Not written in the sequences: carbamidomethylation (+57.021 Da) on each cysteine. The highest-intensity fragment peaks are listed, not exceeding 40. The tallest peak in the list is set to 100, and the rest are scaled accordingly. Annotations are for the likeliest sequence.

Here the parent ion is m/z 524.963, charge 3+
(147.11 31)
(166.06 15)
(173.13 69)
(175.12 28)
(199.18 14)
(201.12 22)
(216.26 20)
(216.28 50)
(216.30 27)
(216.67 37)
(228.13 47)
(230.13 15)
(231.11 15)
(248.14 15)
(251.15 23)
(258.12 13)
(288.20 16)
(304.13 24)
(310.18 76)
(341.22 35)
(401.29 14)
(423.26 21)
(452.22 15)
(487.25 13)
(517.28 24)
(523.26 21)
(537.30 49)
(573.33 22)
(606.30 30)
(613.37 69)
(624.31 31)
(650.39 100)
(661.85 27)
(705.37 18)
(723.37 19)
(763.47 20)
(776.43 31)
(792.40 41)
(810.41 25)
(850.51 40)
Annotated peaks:
ion	m/z
y1	147.11
SL-28 internal	173.13
SL internal	201.12
IN internal	228.13
LH internal	251.15
y2	310.18
IIN internal	341.22
y3	423.26
b5	452.22
b6	523.26
y4	537.30
b7-18	606.30
b7	624.31
y5	650.39
b8-18	705.37
b8	723.37
y6	763.47
b9-18	792.40
b9	810.41
y7	850.51
Sequences that fit:
  GGSLHATVSIINIYK (confident)
Formula: C71H117N19O21 | Explained intensity: 60% | Bonds covered: 10 of 14 | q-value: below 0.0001 | From protein: Procollagen C-endopeptidase enhancer 2 (PCOLCE2, Q1RMV2) | Position in protein: 330-344 | Organism: Bos taurus

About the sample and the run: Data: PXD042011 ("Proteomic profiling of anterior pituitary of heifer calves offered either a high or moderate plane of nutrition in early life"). The origin of the sample is Bos taurus. Frozen pituitary tissue was bead-homogenised and the protein extracted, then digested with the PreOmics iST kit. Label-free LC-MS/MS used an M-Class UPLC coupled to a Q Exactive HF-X in random order. Proteins were quantified with MaxQuant. Sample details: material: anterior pituitary; time: 21 weeks of age. Protease used: trypsin. Fragmentation mode: HCD.